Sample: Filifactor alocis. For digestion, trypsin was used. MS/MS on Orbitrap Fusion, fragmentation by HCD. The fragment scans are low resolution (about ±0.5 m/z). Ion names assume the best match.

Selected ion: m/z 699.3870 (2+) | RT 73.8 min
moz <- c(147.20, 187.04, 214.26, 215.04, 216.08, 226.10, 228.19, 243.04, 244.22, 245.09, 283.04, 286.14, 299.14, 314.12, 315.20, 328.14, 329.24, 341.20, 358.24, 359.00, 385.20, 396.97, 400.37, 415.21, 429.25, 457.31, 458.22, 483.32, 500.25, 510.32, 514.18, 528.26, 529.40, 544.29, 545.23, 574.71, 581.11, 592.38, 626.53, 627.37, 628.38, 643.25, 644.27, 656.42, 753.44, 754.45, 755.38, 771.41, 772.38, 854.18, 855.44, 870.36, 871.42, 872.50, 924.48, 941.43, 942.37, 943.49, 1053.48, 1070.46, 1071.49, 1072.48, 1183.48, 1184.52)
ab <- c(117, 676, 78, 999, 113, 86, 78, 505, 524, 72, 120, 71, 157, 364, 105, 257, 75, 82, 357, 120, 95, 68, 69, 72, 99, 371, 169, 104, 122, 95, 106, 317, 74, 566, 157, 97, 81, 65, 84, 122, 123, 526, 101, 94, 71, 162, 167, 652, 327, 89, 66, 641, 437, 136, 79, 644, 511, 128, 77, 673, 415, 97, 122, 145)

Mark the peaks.
147.20 -> y1 | 244.22 -> y2 | 358.24 -> y3 | 544.29 -> y5 | 643.25 -> y6 | 771.41 -> y7 | 870.36 -> y8 | 1070.46 -> y10 | 1183.48 -> y11 | 592.38 -> y11++ | 215.04 -> b2 | 328.14 -> b3 | 528.26 -> b5 | 627.37 -> b6 | 755.38 -> b7 | 226.10 -> y2-H2O | 341.20 -> y3-NH3 | 753.44 -> y7-H2O | 754.45 -> y7-NH3 | 1053.48 -> y10-NH3 | 510.32 -> b5-H2O | 187.04 -> a2 | 429.25 -> a4 | 500.25 -> a5 | 457.31 -> y4 or b4 | 941.43 -> y9 or b9 | 529.40 -> b5 isotope | 545.23 -> y5 isotope | 644.27 -> y6 isotope | 772.38 -> y7 isotope | 871.42 -> y8 isotope | 1071.49 -> y10 isotope

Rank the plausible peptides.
{"DVLEAVQVSVNPK": "firm, 99%"}

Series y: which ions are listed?
y1, y2, y3, y5, y6, y7, y8, y10 and y11.

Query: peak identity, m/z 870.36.
The peak at m/z 870.36 is y8: the last 8 residues (VQVSVNPK), charge 1+.

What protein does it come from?
Flotillin-like protein FloA (floA, D6GTG3), residues 116 to 128.

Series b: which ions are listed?
b2, b3, b5, b6 and b7.